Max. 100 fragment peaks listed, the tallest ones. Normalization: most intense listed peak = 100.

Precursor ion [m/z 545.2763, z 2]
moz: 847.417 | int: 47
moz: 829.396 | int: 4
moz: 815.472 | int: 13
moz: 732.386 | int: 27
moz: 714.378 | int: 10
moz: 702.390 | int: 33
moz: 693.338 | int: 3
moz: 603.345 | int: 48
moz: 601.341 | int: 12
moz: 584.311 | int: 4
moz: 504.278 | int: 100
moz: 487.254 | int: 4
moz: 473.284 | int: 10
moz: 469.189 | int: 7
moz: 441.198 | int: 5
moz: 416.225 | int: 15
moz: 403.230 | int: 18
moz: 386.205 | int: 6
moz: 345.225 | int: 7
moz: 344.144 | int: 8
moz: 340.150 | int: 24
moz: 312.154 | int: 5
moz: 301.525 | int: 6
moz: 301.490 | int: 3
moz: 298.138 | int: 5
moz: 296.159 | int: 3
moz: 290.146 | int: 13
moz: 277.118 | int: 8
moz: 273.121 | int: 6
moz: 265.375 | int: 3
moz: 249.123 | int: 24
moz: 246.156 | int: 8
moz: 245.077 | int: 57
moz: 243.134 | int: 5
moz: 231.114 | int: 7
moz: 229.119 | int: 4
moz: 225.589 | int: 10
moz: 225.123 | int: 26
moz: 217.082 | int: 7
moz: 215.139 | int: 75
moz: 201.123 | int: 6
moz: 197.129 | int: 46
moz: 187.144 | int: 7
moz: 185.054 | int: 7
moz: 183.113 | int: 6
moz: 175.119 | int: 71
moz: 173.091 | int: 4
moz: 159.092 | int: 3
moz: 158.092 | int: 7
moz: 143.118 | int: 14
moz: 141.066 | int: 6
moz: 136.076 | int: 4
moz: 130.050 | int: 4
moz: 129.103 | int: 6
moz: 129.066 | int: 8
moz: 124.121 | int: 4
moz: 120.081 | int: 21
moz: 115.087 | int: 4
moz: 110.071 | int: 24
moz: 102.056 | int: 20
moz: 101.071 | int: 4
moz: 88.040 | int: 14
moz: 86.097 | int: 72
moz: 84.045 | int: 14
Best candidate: ELDEVTLDR (99%)
Theoretical neutral mass: 1088.5350 Da
Mass error: +2.8 ppm
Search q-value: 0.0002
Peaks accounted for:
* 84.045 = E-H2O immonium
* 86.097 = L/I immonium
* 88.040 = D immonium
* 102.056 = a(1)
* 158.092 = y(1)-NH3
* 175.119 = y(1)
* 183.113 = internal VT-H2O
* 201.123 = internal VT
* 215.139 = a(2)
* 217.082 = internal DE-CO
* 225.123 = b(2)-H2O
* 229.119 = internal LD
* 243.134 = b(2)
* 245.077 = internal DE
* 273.121 = y(2)-NH3
* 290.146 = y(2)
* 340.150 = b(3)-H2O
* 344.144 = internal DEV
* 386.205 = y(3)-NH3
* 403.230 = y(3)
* 469.189 = b(4)-H2O
* 487.254 = y(4)-NH3
* 504.278 = y(4)
* 603.345 = y(5)
* 714.378 = y(6)-H2O
* 732.386 = y(6)
* 847.417 = y(7)

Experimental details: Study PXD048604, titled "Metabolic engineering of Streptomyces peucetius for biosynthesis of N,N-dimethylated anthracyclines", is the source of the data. Sample origin: Streptomyces peucetius subsp. caesius. Enzymatic digestion was performed using trypsin. MS2 spectra: HCD, acquired on Q Exactive HF.